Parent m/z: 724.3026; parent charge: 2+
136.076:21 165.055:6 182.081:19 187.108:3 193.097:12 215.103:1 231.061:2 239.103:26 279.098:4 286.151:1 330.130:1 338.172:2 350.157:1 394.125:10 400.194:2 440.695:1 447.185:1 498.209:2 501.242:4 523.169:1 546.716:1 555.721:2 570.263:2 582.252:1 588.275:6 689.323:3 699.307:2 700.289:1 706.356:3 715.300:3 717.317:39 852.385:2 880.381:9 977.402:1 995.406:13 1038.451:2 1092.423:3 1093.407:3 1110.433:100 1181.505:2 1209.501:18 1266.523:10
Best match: RENTSEYDDVGY
Estimated confidence: confident, 99%
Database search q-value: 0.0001; Taxon: Pisum sativum; Order not fixed by the main ion series: R1-E2
Peak labels:
136.076 21 imm. Y
165.055 6 ?
182.081 19 y1
187.108 3 internal DV-28
193.097 12 ?
215.103 1 internal DV
231.061 2 internal DD
239.103 26 y2
279.098 4 internal YD
286.151 1 b2
330.130 1 internal DDV
338.172 2 y3
350.157 1 b6-18(2+)
394.125 10 internal YDD
400.194 2 b3
440.695 1 b7(2+)
447.185 1 ?
498.209 2 b8(2+)
501.242 4 b4
523.169 1 internal EYDD
546.716 1 b9-18(2+)
555.721 2 b9(2+)
570.263 2 b5-18
582.252 1 ?
588.275 6 b5
689.323 3 a6
699.307 2 b6-18
700.289 1 b6-17
706.356 3 ?
715.300 3 precursor-18(2+)
717.317 39 b6
852.385 2 a7
880.381 9 b7
977.402 1 b8-18
995.406 13 b8
1038.451 2 ?
1092.423 3 b9-18
1093.407 3 b9-17
1110.433 100 b9
1181.505 2 a10
1209.501 18 b10
1266.523 10 b11

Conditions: The sample is from Lathyrus oleraceus. The sample: material: chloroplast membrane fraction; extract: sucrose gradient membrane fraction, in-gel tryptic digest. The protein sample was treated with trypsin for digestion. The instrument in this experiment was Orbitrap Eclipse.